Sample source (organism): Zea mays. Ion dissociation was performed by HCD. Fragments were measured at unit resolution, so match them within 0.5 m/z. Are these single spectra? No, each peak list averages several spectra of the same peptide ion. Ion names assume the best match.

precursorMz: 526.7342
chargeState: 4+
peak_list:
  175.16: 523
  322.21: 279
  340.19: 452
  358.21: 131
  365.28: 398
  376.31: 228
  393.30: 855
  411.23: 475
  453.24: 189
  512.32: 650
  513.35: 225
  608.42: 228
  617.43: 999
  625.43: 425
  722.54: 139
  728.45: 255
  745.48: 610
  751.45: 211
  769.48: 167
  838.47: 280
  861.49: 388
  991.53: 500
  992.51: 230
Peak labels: [(175.16, "y1 +R"), (393.30, "y3 +FA"), (617.43, "y5 +SH"), (745.48, "y6 +Q"), (991.53, "y8 +MD"), (340.19, "b3 +SDH"), (411.23, "b4 +A"), (512.32, "b5 +T"), (769.48, "b8 +LSG"), (376.31, "y3-17"), (728.45, "y6-17"), (322.21, "b3-18"), (751.45, "b8-18"), (838.47, "b9-18 or y15-18(2+)"), (992.51, "y8 isotope")]
Assignment: SDHATLSGSEQMDQSHFAR
Reliability: 0.99
Explained intensity: 76%
Order not fixed by the main ion series: S1-H3, L6-G8, S9-Q11, M12-D13, S15-H16, F17-A18